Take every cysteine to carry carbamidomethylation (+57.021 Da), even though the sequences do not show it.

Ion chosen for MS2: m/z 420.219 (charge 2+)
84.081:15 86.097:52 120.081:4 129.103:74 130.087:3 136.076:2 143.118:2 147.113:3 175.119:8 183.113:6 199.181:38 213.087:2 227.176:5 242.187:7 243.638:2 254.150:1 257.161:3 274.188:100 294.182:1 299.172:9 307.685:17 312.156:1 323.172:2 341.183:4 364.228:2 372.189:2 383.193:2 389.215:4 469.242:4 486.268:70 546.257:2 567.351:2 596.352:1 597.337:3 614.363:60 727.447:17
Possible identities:
- [Acetyl]-ITGHN[Deamidated]VR - strong
Molecular formula: C35H58N12O12
Calculated monoisotopic mass: 838.4297 Da
Measured neutral mass: 838.423 Da
Order not shown by the fragments: I1-H4
Ion assignments: 274.188 = y2, 86.097 = imm L/I, 175.119 = y1, 389.215 = y3, 257.161 = y2-NH3, 372.189 = y3-NH3

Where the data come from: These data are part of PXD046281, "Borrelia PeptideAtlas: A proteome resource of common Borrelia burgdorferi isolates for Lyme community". Organism(s): Borreliella burgdorferi. The sample: run type: fraction series; strain: B31-5A4; extract: total proteome, high pH reversed-phase fractionation; fraction: fraction 4.